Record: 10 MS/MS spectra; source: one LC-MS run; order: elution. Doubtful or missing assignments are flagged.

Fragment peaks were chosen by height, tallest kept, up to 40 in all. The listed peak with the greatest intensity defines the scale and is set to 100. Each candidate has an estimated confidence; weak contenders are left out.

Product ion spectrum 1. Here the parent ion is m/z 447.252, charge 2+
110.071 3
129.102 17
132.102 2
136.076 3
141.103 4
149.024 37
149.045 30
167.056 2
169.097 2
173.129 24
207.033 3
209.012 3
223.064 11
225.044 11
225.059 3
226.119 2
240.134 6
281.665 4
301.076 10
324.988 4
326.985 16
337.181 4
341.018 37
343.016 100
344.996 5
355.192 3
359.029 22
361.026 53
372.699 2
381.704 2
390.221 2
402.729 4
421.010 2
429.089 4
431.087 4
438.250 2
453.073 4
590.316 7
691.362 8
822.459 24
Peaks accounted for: 822.459 y(8); 590.316 b(6); 402.729 y(8)-H2O++; 141.103 a(2); 110.071 imm. H; 169.097 b(2); 372.699 b(8)-H2O++; 132.102 y(1); 226.119 b(3); 438.250 precursor-H2O++; 381.704 b(8)++
Peptide candidates:
1. APGARHATL: 90%
Modifications: none
Matched intensity: 11%
Bond coverage: 5 of 8
Residues the ladder does not order: A4-H6, A7-T8

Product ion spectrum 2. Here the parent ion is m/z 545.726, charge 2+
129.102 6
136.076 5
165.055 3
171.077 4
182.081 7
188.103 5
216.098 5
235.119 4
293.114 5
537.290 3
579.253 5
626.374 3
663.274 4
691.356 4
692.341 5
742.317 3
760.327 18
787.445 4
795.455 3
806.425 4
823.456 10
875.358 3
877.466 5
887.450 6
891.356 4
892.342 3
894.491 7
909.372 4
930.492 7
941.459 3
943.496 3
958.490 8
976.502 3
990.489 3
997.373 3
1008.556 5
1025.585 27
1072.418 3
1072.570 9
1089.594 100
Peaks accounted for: 760.327 y(6); 182.081 y(1); 293.114 y(2)-H2O; 188.103 a(2); 136.076 imm. Y; 216.098 b(2); 579.253 internal-PHSQE; 663.274 y(5); 909.372 b(8); 891.356 b(8)-H2O; 875.358 y(7); 892.342 b(8)-NH3; 742.317 y(6)-H2O
Peptide candidates:
1. NTDPHSQEY: 99%
Modifications: none
Matched intensity: 22%
Bond coverage: 4 of 8
Residues the ladder does not order: N1-T2, H5-E8

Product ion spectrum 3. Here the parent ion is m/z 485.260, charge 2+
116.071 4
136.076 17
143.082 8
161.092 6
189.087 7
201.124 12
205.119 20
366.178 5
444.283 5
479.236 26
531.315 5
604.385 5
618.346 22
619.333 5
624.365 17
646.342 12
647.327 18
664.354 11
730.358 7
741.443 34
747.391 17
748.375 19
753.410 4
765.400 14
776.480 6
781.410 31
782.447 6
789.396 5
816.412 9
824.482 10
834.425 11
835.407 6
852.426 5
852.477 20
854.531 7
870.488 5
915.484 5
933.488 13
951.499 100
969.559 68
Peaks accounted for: 479.236 b(4)-NH3; 205.119 y(2); 748.375 b(7)-NH3; 647.327 b(6)-NH3; 747.391 b(7)-H2O; 765.400 b(7); 646.342 b(6)-H2O; 834.425 b(8)-H2O; 664.354 b(6); 835.407 b(8)-NH3; 852.426 b(8)
Peptide candidates:
1. QPRNPATSV: 90%
Modifications: none
Matched intensity: 26%
Bond coverage: 3 of 8
Residues the ladder does not order: Q1-A6
Probable co-eluting peptide: DIHKKMVV, 2+, precursor 485.28. Ions: 366.178 b(3); 604.385 y(5); 741.443 y(6); 753.410 b(6); 852.477 b(7); 854.531 y(7)

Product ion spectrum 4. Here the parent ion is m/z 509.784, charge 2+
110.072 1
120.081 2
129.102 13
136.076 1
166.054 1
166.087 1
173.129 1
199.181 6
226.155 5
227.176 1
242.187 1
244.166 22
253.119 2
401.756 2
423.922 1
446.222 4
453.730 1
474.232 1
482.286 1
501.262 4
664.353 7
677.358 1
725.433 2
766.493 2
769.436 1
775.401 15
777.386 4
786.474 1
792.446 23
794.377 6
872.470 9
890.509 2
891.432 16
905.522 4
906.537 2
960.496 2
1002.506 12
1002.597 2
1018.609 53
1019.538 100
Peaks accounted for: 244.166 y(2); 775.401 b(7); 129.102 y(1)-H2O; 872.470 b(8); 226.155 y(2)-H2O; 777.386 y(7); 242.187 b(2)
Peptide candidates:
1. KLMSTVDPK: 55%
2. KLSDM[+15.9949]LAKP: 5%

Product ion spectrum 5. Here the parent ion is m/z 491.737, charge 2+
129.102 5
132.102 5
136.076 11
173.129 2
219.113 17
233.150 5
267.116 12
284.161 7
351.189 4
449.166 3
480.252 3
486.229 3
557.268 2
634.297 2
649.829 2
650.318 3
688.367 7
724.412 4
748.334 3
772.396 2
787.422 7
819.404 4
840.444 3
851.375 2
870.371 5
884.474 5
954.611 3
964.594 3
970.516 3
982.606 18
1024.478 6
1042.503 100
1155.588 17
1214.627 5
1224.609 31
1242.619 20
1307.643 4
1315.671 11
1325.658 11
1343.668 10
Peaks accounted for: 267.116 a(2); 136.076 imm. Y; 688.367 y(6); 132.102 y(1); 819.404 y(7); 851.375 b(7)
Peptide candidates:
1. YMNNKEAL: 90%
Modifications: none
Matched intensity: 11%
Bond coverage: 3 of 7
Residues the ladder does not order: N3-A7

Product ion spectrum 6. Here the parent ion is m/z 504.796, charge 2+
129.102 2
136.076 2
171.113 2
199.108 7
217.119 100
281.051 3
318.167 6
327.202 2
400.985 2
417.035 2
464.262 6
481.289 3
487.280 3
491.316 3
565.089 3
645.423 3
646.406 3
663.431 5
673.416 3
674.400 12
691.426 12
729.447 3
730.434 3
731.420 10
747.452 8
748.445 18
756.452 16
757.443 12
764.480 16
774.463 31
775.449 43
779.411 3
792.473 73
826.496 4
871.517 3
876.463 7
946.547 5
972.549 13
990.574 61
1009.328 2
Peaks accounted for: 217.119 y(2); 792.473 b(7); 775.449 b(7)-NH3; 774.463 b(7)-H2O; 764.480 a(7); 674.400 b(6)-NH3; 691.426 b(6); 199.108 y(2)-H2O; 318.167 y(3); 464.262 b(4)-NH3; 663.431 a(6); 673.416 b(6)-H2O; 871.517 b(8)-H2O; 481.289 b(4)
Peptide candidates:
1. QPRVPLTPT: 90%
Modifications: none
Matched intensity: 62%
Bond coverage: 3 of 8
Residues the ladder does not order: Q1-V4, P5-L6, P8-T9

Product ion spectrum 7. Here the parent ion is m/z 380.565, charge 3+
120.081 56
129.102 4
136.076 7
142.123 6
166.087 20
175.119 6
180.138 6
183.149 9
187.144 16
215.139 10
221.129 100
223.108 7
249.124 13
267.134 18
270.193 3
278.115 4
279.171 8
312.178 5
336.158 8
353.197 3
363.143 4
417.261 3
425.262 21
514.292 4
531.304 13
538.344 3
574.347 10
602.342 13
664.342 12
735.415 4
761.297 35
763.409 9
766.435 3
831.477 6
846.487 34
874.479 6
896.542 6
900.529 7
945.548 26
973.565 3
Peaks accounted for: 120.081 imm. F; 425.262 y(3); 531.304 b(4); 602.342 b(5); 574.347 a(5); 175.119 y(1); 312.178 y(2); 417.261 b(3); 270.193 b(2); 538.344 y(4)
Peptide candidates:
1. RLFNAIIHR: 99%
Modifications: none
Matched intensity: 25%
Bond coverage: 7 of 8
Residues the ladder does not order: R1-L2

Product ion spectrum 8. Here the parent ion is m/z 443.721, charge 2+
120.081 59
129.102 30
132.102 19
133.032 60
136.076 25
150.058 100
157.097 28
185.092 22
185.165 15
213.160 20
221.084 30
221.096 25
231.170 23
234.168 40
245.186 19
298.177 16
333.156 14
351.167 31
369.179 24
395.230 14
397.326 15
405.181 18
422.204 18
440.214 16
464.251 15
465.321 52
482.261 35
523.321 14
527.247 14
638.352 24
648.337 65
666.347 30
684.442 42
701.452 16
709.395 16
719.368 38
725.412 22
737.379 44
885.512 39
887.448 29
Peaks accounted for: 150.058 y(1); 648.337 b(7)-H2O; 737.379 b(8); 719.368 b(8)-H2O; 482.261 b(5); 666.347 b(7); 157.097 a(2); 221.096 y(2); 638.352 a(7); 369.179 internal-PSPS; 185.092 b(2); 405.181 y(4); 440.214 internal-PSPSA; 298.177 b(3); 464.251 b(5)-H2O; 395.230 b(4)
Peptide candidates:
1. SPLPSPSAM: 98%
Modifications: none
Matched intensity: 44%
Bond coverage: 6 of 8
Residues the ladder does not order: S1-P2, P6-S7

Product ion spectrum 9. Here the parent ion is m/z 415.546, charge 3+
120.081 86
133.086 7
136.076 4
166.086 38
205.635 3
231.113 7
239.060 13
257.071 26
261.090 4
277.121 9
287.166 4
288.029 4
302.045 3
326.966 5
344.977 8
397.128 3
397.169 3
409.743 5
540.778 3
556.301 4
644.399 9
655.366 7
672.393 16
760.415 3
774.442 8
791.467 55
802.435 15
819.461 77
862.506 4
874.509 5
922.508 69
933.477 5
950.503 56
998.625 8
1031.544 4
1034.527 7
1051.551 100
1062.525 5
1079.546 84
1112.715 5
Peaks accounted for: 1051.551 a(8); 120.081 imm. F; 1079.546 b(8); 819.461 b(6); 922.508 a(7); 950.503 b(7); 791.467 a(6); 166.086 y(1); 672.393 b(5); 802.435 b(6)-NH3; 644.399 a(5); 277.121 y(2)-H2O; 655.366 b(5)-NH3; 1062.525 b(8)-NH3; 933.477 b(7)-NH3; 287.166 b(4)++; 136.076 imm. Y; 261.090 internal-ME; 556.301 b(4)-NH3; 205.635 b(3)++
Peptide candidates:
1. RPRYVFMEF: 99%
Modifications: none
Matched intensity: 83%
Bond coverage: 6 of 8
Residues the ladder does not order: R1-R3

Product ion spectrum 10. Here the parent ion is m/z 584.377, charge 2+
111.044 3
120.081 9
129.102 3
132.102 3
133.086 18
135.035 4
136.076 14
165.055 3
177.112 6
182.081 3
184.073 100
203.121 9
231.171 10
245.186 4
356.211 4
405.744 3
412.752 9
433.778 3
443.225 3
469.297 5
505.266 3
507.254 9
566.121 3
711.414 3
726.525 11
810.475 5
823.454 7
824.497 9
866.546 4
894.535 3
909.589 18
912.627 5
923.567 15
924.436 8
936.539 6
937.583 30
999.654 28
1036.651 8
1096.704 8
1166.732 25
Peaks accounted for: 937.583 b(9); 999.654 y(9); 909.589 a(9); 726.525 y(6); 231.171 y(2); 824.497 b(8); 412.752 b(8)++; 1036.651 b(10); 1096.704 y(10); 912.627 y(8); 469.297 b(9)++; 356.211 b(7)++; 711.414 b(7); 132.102 y(1)
Peptide candidates:
1. APSSVLRIIVL: 99%
Modifications: none
Matched intensity: 35%
Bond coverage: 8 of 10
Residues the ladder does not order: S4-V5, L6-R7

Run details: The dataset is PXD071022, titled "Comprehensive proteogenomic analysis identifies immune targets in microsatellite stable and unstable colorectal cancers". The sample was sourced from Homo sapiens. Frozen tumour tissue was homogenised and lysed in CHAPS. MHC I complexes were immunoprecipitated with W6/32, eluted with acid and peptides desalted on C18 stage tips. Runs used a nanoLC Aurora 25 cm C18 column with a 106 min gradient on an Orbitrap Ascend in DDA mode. The sample: material: primary tumor tissue (colon); clinical group: colorectal adenocarcinoma; extract: HLA class I peptides (W6/32 immunoprecipitation). The spectra come from peptides that were not subjected to protease digestion. Instrument = Orbitrap Ascend.